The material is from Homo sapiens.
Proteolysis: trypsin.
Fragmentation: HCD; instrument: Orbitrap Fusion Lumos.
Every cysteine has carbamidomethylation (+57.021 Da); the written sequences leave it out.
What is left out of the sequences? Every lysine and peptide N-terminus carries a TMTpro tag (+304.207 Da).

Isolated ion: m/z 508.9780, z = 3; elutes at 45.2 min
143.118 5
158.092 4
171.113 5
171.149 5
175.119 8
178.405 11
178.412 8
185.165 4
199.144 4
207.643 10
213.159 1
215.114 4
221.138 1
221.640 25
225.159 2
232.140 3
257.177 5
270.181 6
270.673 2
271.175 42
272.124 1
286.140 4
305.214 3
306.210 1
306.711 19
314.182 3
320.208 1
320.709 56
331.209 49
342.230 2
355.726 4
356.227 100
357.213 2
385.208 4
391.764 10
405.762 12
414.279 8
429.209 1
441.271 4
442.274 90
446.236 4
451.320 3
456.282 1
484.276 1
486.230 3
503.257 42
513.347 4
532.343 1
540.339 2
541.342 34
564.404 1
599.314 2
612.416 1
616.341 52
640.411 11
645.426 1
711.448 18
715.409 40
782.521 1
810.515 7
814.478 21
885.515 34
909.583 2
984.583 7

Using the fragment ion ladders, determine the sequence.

The precursor m/z of 508.9780 at charge 3+ translates to a neutral mass of 1523.912 Da.

y ladder, read from the C-terminal end, beginning with water plus a proton (19.018):
y1 175.119: +156.101 = R
y2 232.140: +57.021 = G
y3 331.209: +99.069 = V
y4 446.236: +115.027 = D
y5 503.257: +57.021 = G
y6 616.341: +113.084 = L/I
y7 715.409: +99.068 = V
y8 814.478: +99.069 = V
y9 885.515: +71.037 = A
y10 984.583: +99.068 = V
Last y ion to whole peptide (MH+): 540.34 = maybe H + V, after taking off the terminal +304.21; order not shown

b ladder from the N-terminus, baseline proton = 1.007:
b1 442.274: +441.267 = H with the terminal +304.21
b2 541.342: +99.068 = V
b3 640.411: +99.069 = V
b4 711.448: +71.037 = A
b5 810.515: +99.067 = V
b6 909.583: +99.068 = V

Assigned peptide HVVAVVLGDVGR, theoretical mass 1523.911 Da. The masses do not tell L from I, so that choice is not read from the ladders.

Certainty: 99%
Fragment annotation:
y1: 175.119
y2: 232.140
y3: 331.209
y4: 446.236
y5: 503.257
y6: 616.341
y7: 715.409
y8: 814.478
y9: 885.515
y10: 984.583
b1: 442.274
b1^2: 221.640
b2: 541.342
b2^2: 271.175
b3: 640.411
b3^2: 320.709
b4: 711.448
b4^2: 356.227
b5: 810.515
b5^2: 405.762
b6: 909.583
y1-NH3: 158.092
y2-NH3: 215.114
y3-NH3: 314.182
y4-NH3: 429.209
y5-NH3: 486.230
y6-NH3: 599.314
a1: 414.279
a2: 513.347
a3: 612.416
a5: 782.521
int. VA-CO: 143.118
int. VA: 171.113
int. VV-CO: 171.149
int. VL-CO: 185.165
int. VV: 199.144
int. VL: 213.159
int. VVA: 270.181
int. GDV: 272.124
int. LGD: 286.140
int. VLGD: 385.208
tag ion: 305.214